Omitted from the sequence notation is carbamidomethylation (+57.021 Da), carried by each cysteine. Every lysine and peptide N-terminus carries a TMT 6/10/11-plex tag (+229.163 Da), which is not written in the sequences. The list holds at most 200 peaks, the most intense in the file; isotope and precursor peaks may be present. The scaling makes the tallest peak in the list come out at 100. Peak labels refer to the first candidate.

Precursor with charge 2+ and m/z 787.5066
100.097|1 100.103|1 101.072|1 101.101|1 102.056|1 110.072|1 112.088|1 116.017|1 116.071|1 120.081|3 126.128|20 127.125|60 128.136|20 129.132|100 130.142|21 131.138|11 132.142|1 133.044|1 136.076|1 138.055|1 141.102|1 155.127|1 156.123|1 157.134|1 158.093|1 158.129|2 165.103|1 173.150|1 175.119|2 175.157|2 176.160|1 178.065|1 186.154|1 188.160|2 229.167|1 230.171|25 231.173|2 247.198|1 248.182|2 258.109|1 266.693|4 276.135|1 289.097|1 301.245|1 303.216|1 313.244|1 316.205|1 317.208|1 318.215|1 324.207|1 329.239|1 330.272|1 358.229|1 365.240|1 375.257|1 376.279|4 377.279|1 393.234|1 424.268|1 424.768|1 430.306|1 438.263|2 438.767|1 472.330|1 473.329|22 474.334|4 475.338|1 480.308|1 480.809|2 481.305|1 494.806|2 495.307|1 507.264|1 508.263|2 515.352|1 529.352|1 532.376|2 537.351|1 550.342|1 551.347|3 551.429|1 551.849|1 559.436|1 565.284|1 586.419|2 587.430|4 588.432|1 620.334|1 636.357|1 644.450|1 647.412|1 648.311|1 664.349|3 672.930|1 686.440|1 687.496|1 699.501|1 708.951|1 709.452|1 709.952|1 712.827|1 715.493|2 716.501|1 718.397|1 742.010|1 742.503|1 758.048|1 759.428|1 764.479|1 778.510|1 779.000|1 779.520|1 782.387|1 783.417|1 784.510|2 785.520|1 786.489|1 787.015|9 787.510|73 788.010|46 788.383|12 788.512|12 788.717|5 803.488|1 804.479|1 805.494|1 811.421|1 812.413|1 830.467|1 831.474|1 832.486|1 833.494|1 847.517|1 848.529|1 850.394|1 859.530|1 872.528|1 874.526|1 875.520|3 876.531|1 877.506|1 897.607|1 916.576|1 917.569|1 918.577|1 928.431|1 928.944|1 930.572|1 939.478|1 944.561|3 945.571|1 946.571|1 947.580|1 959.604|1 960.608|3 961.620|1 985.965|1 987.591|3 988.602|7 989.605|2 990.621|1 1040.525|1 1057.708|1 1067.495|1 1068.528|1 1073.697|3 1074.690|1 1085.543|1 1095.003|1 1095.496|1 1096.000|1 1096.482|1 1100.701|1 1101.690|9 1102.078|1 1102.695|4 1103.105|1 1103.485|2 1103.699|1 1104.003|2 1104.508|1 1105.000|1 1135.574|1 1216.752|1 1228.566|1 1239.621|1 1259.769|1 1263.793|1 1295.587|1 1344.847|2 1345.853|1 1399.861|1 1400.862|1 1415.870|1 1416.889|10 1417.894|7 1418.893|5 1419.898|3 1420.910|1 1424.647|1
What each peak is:
376.279: y1 +K
473.329: y2 +P
586.419: y3 +L
699.501: y4 +L
859.530: y5 +C
930.572: y6 +A
987.591: y7 +G
587.430: b1 +K
644.450: b2 +G
715.493: b3 +A
875.520: b4 +C
438.263: b4^2
988.602: b5 +L
494.806: b5^2
1101.690: b6 +L
551.347: b6^2
559.436: a1
687.496: a3
960.608: a5
1073.697: a6
778.510: parent-H2O^2
779.000: parent-NH3^2
787.510: parent^2
289.097: int(GAC)
133.044: imm(C(cam))
230.171: tag ion
126.128: tag reporter
127.125: tag reporter
128.136: tag reporter
129.132: tag reporter
130.142: tag reporter
131.138: tag reporter
132.142: tag reporter isotope
231.173: tag ion isotope
377.279: y1 isotope
438.767: b4^2 isotope
474.334: y2 isotope
475.338: y2 2nd isotope
495.307: b5^2 isotope
551.849: b6^2 isotope
588.432: b1 isotope
716.501: b3 isotope
788.010: parent^2 isotope
788.512: parent^2 2nd isotope
989.605: b5 isotope
1102.695: b6 isotope
1103.699: b6 2nd isotope
Proposed sequence: KGACLLPK, near certain, 99%
Elemental formula: C63[13C]12H131N14[15N]3O16S | Calculated monoisotopic mass: 1572.9994 Da | Mass error: -0.5 ppm | Explained intensity: 75% | Bond coverage: 7 of 7 | Source protein: Albumin (ALB, P02769) | Species: Bos taurus | Specificity: one end was not made by the enzyme | Order not shown by the fragments: none

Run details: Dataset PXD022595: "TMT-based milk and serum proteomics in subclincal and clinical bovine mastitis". Sample species: Bos taurus. The digestion used trypsin. The spectra were recorded on Q Exactive.